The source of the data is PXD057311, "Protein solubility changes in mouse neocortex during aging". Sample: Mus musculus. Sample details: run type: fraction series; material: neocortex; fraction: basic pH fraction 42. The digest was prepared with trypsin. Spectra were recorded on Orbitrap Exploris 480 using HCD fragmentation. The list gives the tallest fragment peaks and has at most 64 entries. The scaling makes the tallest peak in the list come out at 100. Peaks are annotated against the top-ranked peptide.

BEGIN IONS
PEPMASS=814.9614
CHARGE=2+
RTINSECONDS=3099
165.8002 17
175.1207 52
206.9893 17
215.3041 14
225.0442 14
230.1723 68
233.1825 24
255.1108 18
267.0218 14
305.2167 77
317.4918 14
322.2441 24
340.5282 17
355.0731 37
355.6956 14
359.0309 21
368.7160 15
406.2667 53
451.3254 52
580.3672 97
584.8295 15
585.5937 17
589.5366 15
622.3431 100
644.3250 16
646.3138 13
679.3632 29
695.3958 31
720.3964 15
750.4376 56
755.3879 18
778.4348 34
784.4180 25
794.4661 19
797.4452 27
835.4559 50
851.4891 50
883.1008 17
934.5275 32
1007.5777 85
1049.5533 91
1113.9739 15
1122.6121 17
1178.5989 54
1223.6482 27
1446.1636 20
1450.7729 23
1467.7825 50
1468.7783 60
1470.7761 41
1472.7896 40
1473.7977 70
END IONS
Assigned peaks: y1 at 451.3254 | y2 at 580.3672 | y3 at 695.3958 | y4 at 794.4661 | y5 at 851.4891 | y7 at 1007.5777 | y8 at 1122.6121 | y9 at 1223.6482 | b1 at 406.2667 | b3 at 622.3431 | b4 at 679.3632 | b5 at 778.4348 | b6 at 835.4559 | b7 at 934.5275 | b8 at 1049.5533 | b9 at 1178.5989 | a5 at 750.4376 | intact tag at 305.2167
Proposed sequence: [TMTpro]-TTDGVGVDEK[TMTpro] (very high)
Elemental formula: C57[13C]14H119N13[15N]4O25; Calculated monoisotopic mass: 1627.8914 Da; Precursor error: +10.3 ppm; Share of listed intensity explained: 52%; Bonds covered: 9 of 9; Source protein: Nucleolar protein 4 (Nol4, P60954)